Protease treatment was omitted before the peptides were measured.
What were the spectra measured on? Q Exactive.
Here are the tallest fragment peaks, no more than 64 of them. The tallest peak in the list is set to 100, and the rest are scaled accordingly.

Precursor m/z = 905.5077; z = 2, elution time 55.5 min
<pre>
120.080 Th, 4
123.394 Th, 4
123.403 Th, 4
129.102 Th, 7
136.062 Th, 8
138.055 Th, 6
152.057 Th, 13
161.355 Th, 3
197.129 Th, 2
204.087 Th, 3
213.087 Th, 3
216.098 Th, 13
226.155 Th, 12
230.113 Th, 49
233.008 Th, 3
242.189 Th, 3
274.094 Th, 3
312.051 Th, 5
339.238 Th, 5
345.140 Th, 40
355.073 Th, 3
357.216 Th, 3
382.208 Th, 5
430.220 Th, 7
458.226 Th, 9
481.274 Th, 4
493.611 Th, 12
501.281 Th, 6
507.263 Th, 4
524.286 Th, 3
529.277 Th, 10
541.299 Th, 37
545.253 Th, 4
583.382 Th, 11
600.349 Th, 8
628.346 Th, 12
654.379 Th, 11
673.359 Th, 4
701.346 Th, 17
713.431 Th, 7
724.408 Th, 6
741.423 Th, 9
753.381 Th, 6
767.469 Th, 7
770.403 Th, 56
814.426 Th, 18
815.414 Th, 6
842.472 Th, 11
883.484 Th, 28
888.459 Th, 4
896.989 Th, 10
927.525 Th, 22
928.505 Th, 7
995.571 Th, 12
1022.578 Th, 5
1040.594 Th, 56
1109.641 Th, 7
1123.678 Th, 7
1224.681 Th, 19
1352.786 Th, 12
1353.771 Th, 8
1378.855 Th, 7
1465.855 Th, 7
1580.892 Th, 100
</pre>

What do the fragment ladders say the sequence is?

A neutral mass of 1809.001 Da follows from the precursor at m/z 905.5077 with charge 2+.

y series (read from the C-terminus; start 19.018, water plus a proton):
y2 230.113: +211.095 = a gap that could be N + P
y? 545.253: +315.140 = a gap that could be E + W
y? 673.359: +128.106 = K
y? 770.403: +97.044 = P
y? 883.484: +113.081 = L/I
y? 1109.641: +226.157 = a gap consistent with L/I + L/I
y? 1224.681: +115.040 = D
y? 1352.786: +128.105 = K
Delta (MH+ - last y): 457.22 = a gap (residues unknown)

b series from the N-terminal end, starting value H+ (1.007):
b2 216.098: +215.091 = a gap that could be N + T, or Q + S
b3 345.140: +129.042 = E
b4 458.226: +113.086 = L/I
b6 701.346: +243.120 = a gap that could be D + K, or G + W, or R + S
b7 814.426: +113.080 = L/I
b8 927.525: +113.099 = L/I
b9 1040.594: +113.069 = L/I
b? 1465.855: +425.261 = a gap (residues unknown)
b? 1580.892: +115.037 = D
Last b ion to whole peptide (MH+, less water): 211.11 = a gap that could be N + P

Across the two ladders, b 1465.855 to the complement of y 545.253: 200.09 = a gap that could be A + E

The steps fix [215.091]ELKDLLLPK[200.09]D[211.095], where a mass stands for residues that they leave open. Mass does not tell L from I, so L stands for either.

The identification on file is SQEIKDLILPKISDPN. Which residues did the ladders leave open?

SQ accounts for the 215.091 gap (calc. 215.091).
IS accounts for the 200.09 gap (calc. 200.116).
PN accounts for the 211.095 gap (calc. 211.096).
Calculated mass 1808.988 Da; observed 1809.001 Da.

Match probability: 99%
Fragment assignments: 213.087 = y2-NH3+, 216.098 = b2+, 226.155 = int. PK, 230.113 = y2+, 339.238 = int. LPK, 345.140 = b3+, 357.216 = int. IKD, 458.226 = b4+, 541.299 = int. PKISD, 545.253 = y5+, 673.359 = y6+, 701.346 = b6+, 753.381 = y7-NH3+, 770.403 = y7+, 814.426 = b7+, 883.484 = y8+, 896.989 = prec-NH3++, 927.525 = b8+, 1022.578 = b9-H2O+, 1040.594 = b9+, 1109.641 = y10+, 1224.681 = y11+, 1352.786 = y12+, 1378.855 = b12+, 1465.855 = b13+, 1580.892 = b14+